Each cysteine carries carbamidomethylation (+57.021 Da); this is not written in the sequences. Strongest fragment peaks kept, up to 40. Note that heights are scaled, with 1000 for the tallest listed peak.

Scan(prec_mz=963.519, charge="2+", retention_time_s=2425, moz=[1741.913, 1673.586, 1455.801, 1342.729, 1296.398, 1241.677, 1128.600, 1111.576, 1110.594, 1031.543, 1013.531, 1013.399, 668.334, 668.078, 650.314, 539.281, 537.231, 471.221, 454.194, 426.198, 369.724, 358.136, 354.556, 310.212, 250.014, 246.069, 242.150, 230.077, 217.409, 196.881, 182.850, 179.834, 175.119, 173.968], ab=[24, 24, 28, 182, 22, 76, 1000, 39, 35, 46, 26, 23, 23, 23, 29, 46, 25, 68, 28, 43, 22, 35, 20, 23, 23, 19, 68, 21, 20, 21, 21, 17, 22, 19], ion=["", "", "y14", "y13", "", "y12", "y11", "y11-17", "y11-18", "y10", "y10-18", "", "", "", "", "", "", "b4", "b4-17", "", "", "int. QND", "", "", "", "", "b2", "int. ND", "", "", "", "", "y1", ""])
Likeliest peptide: LQNDITIPGSSQIEAAIR
Certainty: 90%
Mods: none
Elemental formula: C82H140N24O29
Intensity explained: 77%
Cleavages seen: 7 of 17
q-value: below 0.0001
Source protein: VWFA domain-containing protein (Fjoh_2058, A5FI82)

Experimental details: In terms of species, the sample is from Flavobacterium johnsoniae UW101. Recorded for this sample: strain: UW101; extract: SDS-PAGE gel bands, trypsin digest. Cleaved with trypsin. Instrument: Orbitrap Fusion Lumos.